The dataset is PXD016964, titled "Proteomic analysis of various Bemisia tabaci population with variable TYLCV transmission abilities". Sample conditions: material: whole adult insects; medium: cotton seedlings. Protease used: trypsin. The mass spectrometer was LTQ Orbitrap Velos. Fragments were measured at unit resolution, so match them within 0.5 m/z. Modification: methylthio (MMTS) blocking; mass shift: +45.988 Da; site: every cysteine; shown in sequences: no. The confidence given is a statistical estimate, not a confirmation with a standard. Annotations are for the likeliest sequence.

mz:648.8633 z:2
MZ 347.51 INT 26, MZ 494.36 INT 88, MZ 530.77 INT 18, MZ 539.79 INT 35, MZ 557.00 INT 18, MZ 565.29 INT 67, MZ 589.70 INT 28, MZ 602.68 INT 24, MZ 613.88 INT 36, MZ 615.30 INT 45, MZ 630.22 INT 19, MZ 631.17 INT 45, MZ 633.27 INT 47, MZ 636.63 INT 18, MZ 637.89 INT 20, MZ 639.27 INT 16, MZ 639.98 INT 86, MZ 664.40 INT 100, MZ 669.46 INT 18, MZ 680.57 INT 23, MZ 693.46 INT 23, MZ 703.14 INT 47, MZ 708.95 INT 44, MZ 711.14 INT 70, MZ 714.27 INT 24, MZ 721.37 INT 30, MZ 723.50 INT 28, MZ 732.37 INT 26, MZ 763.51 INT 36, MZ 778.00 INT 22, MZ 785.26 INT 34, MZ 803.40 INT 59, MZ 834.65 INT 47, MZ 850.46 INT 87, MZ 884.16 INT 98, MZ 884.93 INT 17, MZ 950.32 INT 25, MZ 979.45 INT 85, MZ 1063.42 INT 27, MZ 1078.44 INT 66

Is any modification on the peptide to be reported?
Modifications to report: none.

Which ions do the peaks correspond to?
494.36 y4
530.77 y10-H2O 2+
539.79 y10 2+
565.29 y5
615.30 b6-H2O
633.27 b6
639.98 precursor-H2O 2+
664.40 y6
714.27 b7-H2O
732.37 b7
763.51 y7
803.40 b8
850.46 y8
950.32 b9
979.45 y9
1063.42 b10
1078.44 y10

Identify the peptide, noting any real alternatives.
  AFVESVVAFLSK | 99%

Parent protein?
Chitinase-like protein (A0A8K1P6N2), residues 137 to 148 (other genes whose proteins hold it: 1).

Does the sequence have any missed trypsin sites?
None.

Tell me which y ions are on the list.
y4, y5, y6, y7, y8, y9 and y10.